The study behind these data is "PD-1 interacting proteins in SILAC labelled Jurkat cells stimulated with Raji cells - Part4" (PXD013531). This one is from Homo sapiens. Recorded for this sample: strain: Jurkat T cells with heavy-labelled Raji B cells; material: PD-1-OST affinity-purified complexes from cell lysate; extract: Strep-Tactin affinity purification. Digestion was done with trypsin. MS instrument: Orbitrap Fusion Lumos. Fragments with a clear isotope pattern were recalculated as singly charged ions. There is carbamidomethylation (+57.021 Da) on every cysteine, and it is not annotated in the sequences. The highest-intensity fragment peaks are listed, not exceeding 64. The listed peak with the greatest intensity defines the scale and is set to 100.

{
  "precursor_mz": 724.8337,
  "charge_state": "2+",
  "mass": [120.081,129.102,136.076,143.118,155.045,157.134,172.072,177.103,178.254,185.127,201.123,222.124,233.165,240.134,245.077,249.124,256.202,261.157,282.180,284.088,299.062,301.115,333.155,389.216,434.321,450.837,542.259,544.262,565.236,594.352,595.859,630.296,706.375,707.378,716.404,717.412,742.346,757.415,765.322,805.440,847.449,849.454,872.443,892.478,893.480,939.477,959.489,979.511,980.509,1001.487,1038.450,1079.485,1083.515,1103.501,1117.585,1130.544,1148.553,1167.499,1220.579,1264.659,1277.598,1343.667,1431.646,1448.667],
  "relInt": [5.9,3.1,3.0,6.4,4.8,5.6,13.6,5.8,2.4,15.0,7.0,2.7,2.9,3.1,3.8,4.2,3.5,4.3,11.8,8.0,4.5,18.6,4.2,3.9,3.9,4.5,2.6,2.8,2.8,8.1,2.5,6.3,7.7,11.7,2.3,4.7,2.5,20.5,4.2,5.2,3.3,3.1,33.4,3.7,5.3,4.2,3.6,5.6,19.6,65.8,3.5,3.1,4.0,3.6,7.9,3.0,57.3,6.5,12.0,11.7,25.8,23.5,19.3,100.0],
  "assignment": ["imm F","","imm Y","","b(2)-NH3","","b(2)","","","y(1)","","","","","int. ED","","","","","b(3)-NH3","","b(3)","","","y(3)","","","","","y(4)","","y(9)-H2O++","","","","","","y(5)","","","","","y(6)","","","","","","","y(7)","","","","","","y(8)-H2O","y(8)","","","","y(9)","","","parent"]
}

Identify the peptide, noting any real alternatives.
  GNEFEDYCLK[Label:13C(6)15N(2)]R[Label:13C(6)15N(4)] - secure

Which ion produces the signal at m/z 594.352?
The peak at m/z 594.352 is the ion y(4), which here means the last 4 residues (CLKR), charge 1+.